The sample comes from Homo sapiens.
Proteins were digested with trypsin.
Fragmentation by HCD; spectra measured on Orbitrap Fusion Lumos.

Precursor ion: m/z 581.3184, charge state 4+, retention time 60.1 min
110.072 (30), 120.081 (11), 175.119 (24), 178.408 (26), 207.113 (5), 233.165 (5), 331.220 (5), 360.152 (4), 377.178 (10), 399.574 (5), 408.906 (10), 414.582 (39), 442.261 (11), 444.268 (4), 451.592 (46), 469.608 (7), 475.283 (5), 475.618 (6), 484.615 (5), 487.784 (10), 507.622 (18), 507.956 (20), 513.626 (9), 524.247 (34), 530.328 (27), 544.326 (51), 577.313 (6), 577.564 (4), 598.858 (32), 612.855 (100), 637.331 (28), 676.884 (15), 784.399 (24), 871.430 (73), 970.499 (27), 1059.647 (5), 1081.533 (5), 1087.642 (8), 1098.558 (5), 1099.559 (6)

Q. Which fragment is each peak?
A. 175.119 -> y1 +R, 377.178 -> y3 +SD, 524.247 -> y4 +F, 637.331 -> y5 +L, 784.399 -> y6 +F, 871.430 -> y7 +S, 970.499 -> y8 +V, 1098.558 -> y9 +Q, 331.220 -> b3++ +[TMTpro]-SLR, 444.268 -> b5++ +PE, 487.784 -> b6++ +S, 1087.642 -> b7 +L, 544.326 -> b7++, 612.855 -> b8++ +H, 408.906 -> b8+++, 676.884 -> b9++ +Q, 451.592 -> b9+++, 484.615 -> b10+++ +V, 513.626 -> b11+++ +S, 360.152 -> y3-NH3, 1081.533 -> y9-NH3, 1059.647 -> a7, 110.072 -> imm H, 120.081 -> imm F, 1099.559 -> y9 13C

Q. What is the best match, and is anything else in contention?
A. [TMTpro]-SLRPESLHQVSFLFSDR
Match confidence: 99%